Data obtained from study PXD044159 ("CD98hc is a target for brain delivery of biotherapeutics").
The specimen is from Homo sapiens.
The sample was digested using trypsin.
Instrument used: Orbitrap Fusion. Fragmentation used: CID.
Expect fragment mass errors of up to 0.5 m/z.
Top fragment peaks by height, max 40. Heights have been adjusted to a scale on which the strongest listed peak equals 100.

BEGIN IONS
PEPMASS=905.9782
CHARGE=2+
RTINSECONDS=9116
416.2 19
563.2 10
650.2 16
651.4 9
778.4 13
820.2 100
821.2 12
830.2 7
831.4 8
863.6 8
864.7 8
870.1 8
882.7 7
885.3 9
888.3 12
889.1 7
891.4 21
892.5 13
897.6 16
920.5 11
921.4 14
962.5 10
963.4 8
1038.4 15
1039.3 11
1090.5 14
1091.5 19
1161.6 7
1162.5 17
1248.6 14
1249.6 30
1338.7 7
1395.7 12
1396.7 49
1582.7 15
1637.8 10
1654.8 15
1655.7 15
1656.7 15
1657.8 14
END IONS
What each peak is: 891.4 is b6; 416.2 is b1; 1090.5 is y10; 1248.6 is y12; 892.5 is b6 iso1; 778.4 is b5; 1395.7 is y13; 920.5 is y8; 962.5 is b7; 563.2 is b2; 831.4 is y7-H2O; 963.4 is b7 iso1; 863.6 is a6; 1161.6 is y11
What it could be:
1. (tmt)-WFSAGLASNSSWLR, 0.99
Bond coverage: 7 of 13 | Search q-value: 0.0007 | Taxon: Homo sapiens | Residues the ladder does not order: S8-R14